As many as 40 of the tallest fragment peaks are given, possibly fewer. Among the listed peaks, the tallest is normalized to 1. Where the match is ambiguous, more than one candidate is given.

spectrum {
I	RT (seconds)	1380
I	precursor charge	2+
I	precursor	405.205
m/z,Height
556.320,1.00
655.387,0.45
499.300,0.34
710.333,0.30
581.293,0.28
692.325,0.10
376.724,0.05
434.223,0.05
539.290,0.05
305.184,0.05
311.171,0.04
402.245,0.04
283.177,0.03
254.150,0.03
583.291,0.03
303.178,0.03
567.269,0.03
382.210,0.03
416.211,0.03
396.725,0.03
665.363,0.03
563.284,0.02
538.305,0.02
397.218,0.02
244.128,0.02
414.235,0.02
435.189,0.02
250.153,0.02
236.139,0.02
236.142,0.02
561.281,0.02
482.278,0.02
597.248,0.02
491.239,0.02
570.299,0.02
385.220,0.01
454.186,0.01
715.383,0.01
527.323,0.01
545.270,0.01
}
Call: VEFEGTK, 0.99
PTMs: none | Molecular formula: C36H56N8O13 | Calculated mass: 808.3967 Da | Share of listed intensity explained: 25% | Bond coverage: 4 of 6 | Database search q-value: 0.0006 | Protein: Calycin-like domain-containing protein (CE91St7_02860, A0A076IZW6) | Protein's organism: Phocaeicola dorei | Precursor neutral mass: 808.395 Da | Order not shown by the fragments: G5-K7
Ion assignments: [(305.184, "y3"), (434.223, "y4"), (581.293, "y5"), (710.333, "y6"), (416.211, "y4-H2O"), (563.284, "y5-H2O"), (692.325, "y6-H2O"), (435.189, "internal FEGT")]

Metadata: Source organism: Phocaeicola dorei CL02T00C15. The sample: strain: CL02T00C15; medium: SAB+ broth. Enzyme: trypsin. The mass spectrometer was timsTOF Pro.